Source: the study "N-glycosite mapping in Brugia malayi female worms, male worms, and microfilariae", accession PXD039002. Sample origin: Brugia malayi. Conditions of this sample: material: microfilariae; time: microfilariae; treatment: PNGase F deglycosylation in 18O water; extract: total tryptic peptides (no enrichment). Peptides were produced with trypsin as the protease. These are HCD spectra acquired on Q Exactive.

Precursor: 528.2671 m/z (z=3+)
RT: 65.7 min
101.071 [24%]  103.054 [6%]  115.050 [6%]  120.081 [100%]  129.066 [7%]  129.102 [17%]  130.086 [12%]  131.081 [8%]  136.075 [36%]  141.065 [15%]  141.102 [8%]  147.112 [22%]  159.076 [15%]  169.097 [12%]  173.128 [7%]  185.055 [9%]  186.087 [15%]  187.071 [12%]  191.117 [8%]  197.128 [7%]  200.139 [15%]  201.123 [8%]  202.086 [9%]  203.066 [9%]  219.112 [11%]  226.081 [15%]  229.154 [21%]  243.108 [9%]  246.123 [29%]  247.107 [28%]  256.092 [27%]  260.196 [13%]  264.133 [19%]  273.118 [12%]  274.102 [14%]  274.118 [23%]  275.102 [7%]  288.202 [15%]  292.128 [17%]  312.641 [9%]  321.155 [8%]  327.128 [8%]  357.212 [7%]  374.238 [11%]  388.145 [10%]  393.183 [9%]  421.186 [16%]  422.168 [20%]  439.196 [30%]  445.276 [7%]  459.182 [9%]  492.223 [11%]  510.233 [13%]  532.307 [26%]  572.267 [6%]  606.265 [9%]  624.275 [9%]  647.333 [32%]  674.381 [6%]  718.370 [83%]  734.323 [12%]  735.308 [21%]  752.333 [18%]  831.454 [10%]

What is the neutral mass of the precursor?
Applying (m/z − 1.00728) × 3 yields 1581.779 Da.

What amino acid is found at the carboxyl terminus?
It is lysine (K).

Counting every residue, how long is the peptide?
It has 14 residues.

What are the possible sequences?
QYFANQIADSANIK [confident, 99%]

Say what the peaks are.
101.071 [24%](a1)  103.054 [6%](none)  115.050 [6%](none)  120.081 [100%](imm. F)  129.066 [7%](none)  129.102 [17%](y1-18)  130.086 [12%](y1-17)  131.081 [8%](int SA-28)  136.075 [36%](imm. Y)  141.065 [15%](int SA-18)  141.102 [8%](none)  147.112 [22%](y1)  159.076 [15%](int SA)  169.097 [12%](none)  173.128 [7%](none)  185.055 [9%](int DS-18)  186.087 [15%](int AN)  187.071 [12%](int AD)  191.117 [8%](int FA-28)  197.128 [7%](none)  200.139 [15%](none)  201.123 [8%](none)  202.086 [9%](none)  203.066 [9%](int DS)  219.112 [11%](int FA)  226.081 [15%](none)  229.154 [21%](none)  243.108 [9%](int NQ)  246.123 [29%](none)  247.107 [28%](none)  256.092 [27%](int ADS-18)  260.196 [13%](y2)  264.133 [19%](a2)  273.118 [12%](int SAN)  274.102 [14%](int ADS)  274.118 [23%](b2-18)  275.102 [7%](b2-17)  288.202 [15%](none)  292.128 [17%](b2)  312.641 [9%](none)  321.155 [8%](none)  327.128 [8%](none)  357.212 [7%](y3-17)  374.238 [11%](y3)  388.145 [10%](int DSAN)  393.183 [9%](none)  421.186 [16%](b3-18)  422.168 [20%](b3-17)  439.196 [30%](b3)  445.276 [7%](y4)  459.182 [9%](none)  492.223 [11%](b4-18)  510.233 [13%](b4)  532.307 [26%](y5)  572.267 [6%](none)  606.265 [9%](b5-18)  624.275 [9%](b5)  647.333 [32%](y6)  674.381 [6%](none)  718.370 [83%](y7)  734.323 [12%](b6-18)  735.308 [21%](b6-17)  752.333 [18%](b6)  831.454 [10%](y8)